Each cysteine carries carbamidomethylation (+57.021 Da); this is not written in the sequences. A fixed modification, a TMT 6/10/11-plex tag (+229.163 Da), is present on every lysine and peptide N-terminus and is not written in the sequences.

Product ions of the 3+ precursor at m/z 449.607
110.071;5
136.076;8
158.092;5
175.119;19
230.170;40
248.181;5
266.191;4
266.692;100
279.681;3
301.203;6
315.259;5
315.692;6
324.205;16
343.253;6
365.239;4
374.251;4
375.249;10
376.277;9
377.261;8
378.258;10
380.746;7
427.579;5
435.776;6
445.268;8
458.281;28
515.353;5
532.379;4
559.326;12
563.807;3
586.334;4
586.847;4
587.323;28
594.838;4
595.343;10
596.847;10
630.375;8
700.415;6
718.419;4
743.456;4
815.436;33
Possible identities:
* LDELN[Deamidated]KR, high, 99%
Modifications: deamidation on N5; Share of listed intensity explained: 72%; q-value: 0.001; Protein's organism: Homo sapiens
What each peak is: y1-NH3+ 158.09 | y1+ 175.12 | whole tag 230.17 | y2++ 266.69 | a1+ 315.26 | y3-NH3++ 315.69 | y3++ 324.21 | b1+ 343.25 | y4++ 380.75 | y5++ 445.27 | b2+ 458.28 | y2-NH3+ 515.35 | y2+ 532.38 | a3+ 559.33 | b6++ 586.85 | b3+ 587.32 | y3-NH3+ 630.38 | y4-NH3+ 743.46 | b5+ 815.44

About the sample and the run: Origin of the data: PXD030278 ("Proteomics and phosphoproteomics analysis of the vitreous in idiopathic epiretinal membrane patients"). Sample from Homo sapiens. The sample: material: vitreous humor. Peptides were generated by digestion with trypsin. The measurements used Orbitrap Exploris 480 as the mass spectrometer and HCD for fragmentation.